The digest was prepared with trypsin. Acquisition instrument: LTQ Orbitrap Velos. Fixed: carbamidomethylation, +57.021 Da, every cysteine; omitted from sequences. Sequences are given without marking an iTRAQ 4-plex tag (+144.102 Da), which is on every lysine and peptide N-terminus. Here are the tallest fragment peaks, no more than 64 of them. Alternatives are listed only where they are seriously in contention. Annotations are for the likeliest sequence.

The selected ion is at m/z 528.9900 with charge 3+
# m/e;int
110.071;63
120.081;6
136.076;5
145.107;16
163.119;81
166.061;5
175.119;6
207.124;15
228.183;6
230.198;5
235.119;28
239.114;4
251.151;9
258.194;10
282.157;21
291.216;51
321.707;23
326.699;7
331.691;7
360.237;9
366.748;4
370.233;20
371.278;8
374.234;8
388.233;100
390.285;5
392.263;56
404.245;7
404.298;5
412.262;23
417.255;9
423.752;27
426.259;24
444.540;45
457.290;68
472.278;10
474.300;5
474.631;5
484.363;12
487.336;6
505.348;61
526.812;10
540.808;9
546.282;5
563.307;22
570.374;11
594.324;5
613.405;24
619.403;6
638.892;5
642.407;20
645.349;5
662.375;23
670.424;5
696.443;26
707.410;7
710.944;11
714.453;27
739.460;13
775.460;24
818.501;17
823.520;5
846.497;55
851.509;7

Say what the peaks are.
291.22 -> y1 | 392.26 -> y2 | 505.35 -> y3 | 642.41 -> y4 | 321.71 -> y4(2+) | 739.46 -> y5 | 370.23 -> y5(2+) | 563.31 -> b3 | 282.16 -> b3(2+) | 662.38 -> b4 | 331.69 -> b4(2+) | 775.46 -> b5 | 388.23 -> b5(2+) | 846.50 -> b6 | 423.75 -> b6(2+) | 472.28 -> b7(2+) | 540.81 -> b8(2+) | 487.34 -> y3-H2O | 546.28 -> b3-NH3 | 645.35 -> b4-NH3 | 818.50 -> a6 | 207.12 -> int PH-CO | 235.12 -> int PH | 251.15 -> int HL | 110.07 -> imm(H) | 120.08 -> imm(F)

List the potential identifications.
- RFDVLAPHLTK [0.99]

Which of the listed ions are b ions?
b3, b4, b5, b6, b7 and b8.